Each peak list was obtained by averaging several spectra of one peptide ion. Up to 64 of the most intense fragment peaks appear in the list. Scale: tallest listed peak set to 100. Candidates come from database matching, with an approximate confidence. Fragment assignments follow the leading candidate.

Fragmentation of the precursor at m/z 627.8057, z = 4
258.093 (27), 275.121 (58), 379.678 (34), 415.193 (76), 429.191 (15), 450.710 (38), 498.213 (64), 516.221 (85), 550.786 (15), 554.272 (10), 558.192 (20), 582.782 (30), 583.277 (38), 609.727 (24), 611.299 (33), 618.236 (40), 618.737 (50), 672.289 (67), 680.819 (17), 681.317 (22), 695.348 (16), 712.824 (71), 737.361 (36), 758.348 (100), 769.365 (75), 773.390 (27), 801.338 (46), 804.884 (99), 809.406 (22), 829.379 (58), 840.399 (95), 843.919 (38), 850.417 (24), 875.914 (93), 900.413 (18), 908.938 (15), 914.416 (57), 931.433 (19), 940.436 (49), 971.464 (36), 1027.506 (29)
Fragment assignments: 275.121 = b2, 379.678 = b7^2, 415.193 = b8^2, 429.191 = b4, 450.710 = b9^2, 498.213 = b5-H2O, 516.221 = b5, 550.786 = y10-CH4SO^2, 582.782 = y10^2, 583.277 = y10^2 isotope, 611.299 = b6-H2O, 672.289 = y6, 680.819 = y12-CH4SO^2, 681.317 = y12-CH4SO^2 isotope, 712.824 = y12^2, 737.361 = y13-CH4SO^2, 758.348 = b7, 769.365 = y13^2, 801.338 = y7, 804.884 = y14^2, 829.379 = b8, 840.399 = y15^2, 843.919 = y16-CH4SO^2, 850.417 = y8-CH4SO, 875.914 = y16^2, 900.413 = b9, 914.416 = y8, 931.433 = y17-H2O^2, 940.436 = y17^2, 971.464 = b10, 1027.506 = y9
What it could be:
- HHPGSIEAAAIMEHILEGSSFM(+15.99)K (confidence 99%)
Theoretical neutral mass: 2507.1937 Da | Bonds covered: 14 of 22 | Order taken from the database: P3-G4, M12-E13, G18-K23

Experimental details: This one is from Zea mays. Fragmented by CID.